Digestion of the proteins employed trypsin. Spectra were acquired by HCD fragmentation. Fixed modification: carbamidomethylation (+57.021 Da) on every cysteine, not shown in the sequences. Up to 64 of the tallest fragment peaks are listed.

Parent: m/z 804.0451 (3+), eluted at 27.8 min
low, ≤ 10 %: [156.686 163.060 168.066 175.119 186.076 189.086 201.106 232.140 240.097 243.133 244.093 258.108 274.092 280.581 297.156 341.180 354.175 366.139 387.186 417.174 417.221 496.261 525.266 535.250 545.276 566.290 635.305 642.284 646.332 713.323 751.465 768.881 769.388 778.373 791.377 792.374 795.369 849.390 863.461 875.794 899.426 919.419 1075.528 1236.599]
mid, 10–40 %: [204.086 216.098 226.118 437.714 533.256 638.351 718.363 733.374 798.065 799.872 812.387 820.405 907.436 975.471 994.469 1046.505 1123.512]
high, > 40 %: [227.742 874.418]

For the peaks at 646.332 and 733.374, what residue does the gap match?
The spacing of 87.042 matches serine (S), whose residue mass is 87.032.

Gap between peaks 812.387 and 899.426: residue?
The residue matching the gap of 87.039 is serine (S), residue mass 87.032.

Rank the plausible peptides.
SQNSPQAVSTSSLESSSSIEQEK
Probability: 99%

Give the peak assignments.
216.10	b2+
297.16	int. PQA
387.19	y3-NH3+
417.17	b4+
533.26	y4+
642.28	b6+
646.33	y5+
713.32	b7+
733.37	y6+
795.37	b8-NH3+
799.87	y15++
812.39	b8+
820.41	y7+
899.43	b9+
907.44	y8+
994.47	y9+
1123.51	y10+
1236.60	y11+
Likely co-fragmented peptide: LPSPTAAPQQSASQATPMTQGQGR/3 at m/z 804.06, with y1+ 175.12, y2+ 232.14, y4+ 417.22, y5+ 545.28, b7+ 638.35, b9+ 863.46, y8+ 874.42, y9+ 975.47, y10+ 1046.51